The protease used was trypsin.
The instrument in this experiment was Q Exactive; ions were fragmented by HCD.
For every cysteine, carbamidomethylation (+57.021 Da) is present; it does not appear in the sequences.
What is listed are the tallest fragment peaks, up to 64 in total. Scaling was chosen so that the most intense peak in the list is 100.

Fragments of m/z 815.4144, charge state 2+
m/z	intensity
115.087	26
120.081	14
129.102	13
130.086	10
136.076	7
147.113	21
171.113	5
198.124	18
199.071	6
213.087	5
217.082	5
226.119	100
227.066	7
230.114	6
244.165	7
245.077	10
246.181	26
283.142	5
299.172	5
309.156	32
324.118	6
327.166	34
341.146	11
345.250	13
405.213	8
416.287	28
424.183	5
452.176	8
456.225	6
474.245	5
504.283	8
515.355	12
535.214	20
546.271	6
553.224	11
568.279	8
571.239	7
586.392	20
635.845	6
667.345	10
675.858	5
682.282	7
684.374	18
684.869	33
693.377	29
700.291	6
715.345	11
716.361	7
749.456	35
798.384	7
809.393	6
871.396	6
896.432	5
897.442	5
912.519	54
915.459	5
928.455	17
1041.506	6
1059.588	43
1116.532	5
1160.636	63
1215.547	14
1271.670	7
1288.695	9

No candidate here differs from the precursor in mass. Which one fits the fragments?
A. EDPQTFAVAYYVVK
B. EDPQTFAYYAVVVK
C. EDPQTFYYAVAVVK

C
Count of matched b and y ions: 10 for A, 11 for B and 14 for C.

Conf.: almost certain, 99%
Matched peaks:
- y1, 147.113
- y2, 246.181
- y3, 345.250
- y4, 416.287
- y5, 515.355
- y6, 586.392
- y7, 749.456
- y8, 912.519
- y9, 1059.588
- y10, 1160.636
- y11, 1288.695
- y12 2+, 693.377
- b2, 245.077
- b5, 571.239
- y1-H2O, 129.102
- y1-NH3, 130.086
- y11-NH3, 1271.670
- y11-H2O 2+, 635.845
- y12-H2O 2+, 684.374
- y12-NH3 2+, 684.869
- b2-H2O, 227.066
- b3-H2O, 324.118
- b4-H2O, 452.176
- b5-H2O, 553.224
- b6-H2O, 700.291
- a2, 217.082
- int. AV, 171.113
- int. PQ-CO, 198.124
- int. DP, 213.087
- int. PQ, 226.119
- int. QT, 230.114
- int. PQT-H2O, 309.156
- int. PQT, 327.166
- int. DPQ, 341.146
- int. YAVA, 405.213
- F immonium, 120.081
- Y immonium, 136.076